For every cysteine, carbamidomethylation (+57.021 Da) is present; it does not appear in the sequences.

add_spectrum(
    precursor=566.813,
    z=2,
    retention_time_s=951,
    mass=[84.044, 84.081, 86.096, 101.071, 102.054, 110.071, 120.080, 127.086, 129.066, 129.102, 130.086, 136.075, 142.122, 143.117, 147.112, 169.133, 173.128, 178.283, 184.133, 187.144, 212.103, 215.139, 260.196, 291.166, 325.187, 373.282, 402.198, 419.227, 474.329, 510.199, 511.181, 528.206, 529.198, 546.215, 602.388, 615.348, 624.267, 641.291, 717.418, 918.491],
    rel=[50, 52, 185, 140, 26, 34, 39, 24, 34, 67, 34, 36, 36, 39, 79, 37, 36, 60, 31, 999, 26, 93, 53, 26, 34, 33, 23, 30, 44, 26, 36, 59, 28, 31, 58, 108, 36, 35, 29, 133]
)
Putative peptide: TISNDGATILK
Reliability: 99%
Runners-up: nothing close
Modifications: none; Share of listed intensity explained: 69%; Protein match: T-complex protein 1 subunit eta (CCT7, Q99832); Position in protein: 57-67; Peptide ends: one end was not made by the enzyme; Order not fixed by the main ion series: T1-I2, S3-N4, G6-A7
Peak annotations: y1 (147.11), y2 (260.20), y3 (373.28), y4 (474.33), y6 (602.39), y7 (717.42), y9 (918.49), b2 (215.14), y1-H2O (129.10), y1-NH3 (130.09), b7-H2O (641.29), a2 (187.14), internal-GA-CO (101.07), internal-GA (129.07), immonium K-NH3 (84.08), immonium L/I (86.10)

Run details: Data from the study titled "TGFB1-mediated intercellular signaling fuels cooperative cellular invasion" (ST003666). Sample: Homo sapiens. The study asks how leader and follower cell subpopulations, isolated from a collectively invading cancer cell population by image-guided selection (SaGA), communicate during cooperative invasion. Conditioned media from the two subpopulations were compared by label-free proteomics to define differences in their secreted proteins. Protease for the digest: trypsin. Peptides were fragmented with HCD and the spectra were recorded on Thermo Orbitrap Fusion Lumos Tribrid.